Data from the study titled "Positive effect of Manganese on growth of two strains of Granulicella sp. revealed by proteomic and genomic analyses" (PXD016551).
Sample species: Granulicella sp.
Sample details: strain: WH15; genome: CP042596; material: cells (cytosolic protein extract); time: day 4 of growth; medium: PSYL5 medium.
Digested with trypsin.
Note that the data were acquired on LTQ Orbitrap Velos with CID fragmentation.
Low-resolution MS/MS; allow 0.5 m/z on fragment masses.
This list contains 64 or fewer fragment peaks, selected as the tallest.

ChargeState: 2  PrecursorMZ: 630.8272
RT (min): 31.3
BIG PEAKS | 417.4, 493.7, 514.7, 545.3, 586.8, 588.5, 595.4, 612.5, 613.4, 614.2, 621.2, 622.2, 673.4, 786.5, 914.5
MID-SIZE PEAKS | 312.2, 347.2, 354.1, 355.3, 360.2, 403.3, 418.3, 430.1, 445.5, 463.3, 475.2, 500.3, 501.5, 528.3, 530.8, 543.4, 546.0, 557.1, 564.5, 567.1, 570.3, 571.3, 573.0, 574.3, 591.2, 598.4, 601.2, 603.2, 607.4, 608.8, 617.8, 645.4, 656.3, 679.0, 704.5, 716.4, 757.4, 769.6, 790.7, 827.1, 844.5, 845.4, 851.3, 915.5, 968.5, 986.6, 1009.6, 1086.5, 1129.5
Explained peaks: y(3) +GQR (360.2) | y(4) +G (417.4) | y(5) +Q (545.3) | y(6) +Q (673.4) | y(7) +L (786.5) | y(8) +Q (914.5) | y(9)²⁺ +A (493.7) | y(10)²⁺ +F (567.1) | y(11)²⁺ +G (595.4) | b(4) (347.2) | b(5) +Q (475.2) | b(7) +LQ (716.4) | b(8) +Q (844.5) | b(11) +GGQ (1086.5) | y(5)-NH3 (528.3) | y(6)-NH3 (656.3) | y(9)-NH3 (968.5) | b(6)-H2O (570.3) | b(6)-NH3 (571.3) | parent-H2O²⁺ (622.2) | y(4) M+1 (418.3) | y(8) M+1 (915.5)
Likeliest peptide: AGFAQLQQGGQR (very strong)
Elemental formula: C53H85N19O17 | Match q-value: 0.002 | Protein match: Lysine--tRNA ligase (lysS, A0A4Q0T0I9) | Protein positions: 87-98 | Precursor neutral mass: 1259.640 Da | Order not fixed by the main ion series: G10-Q11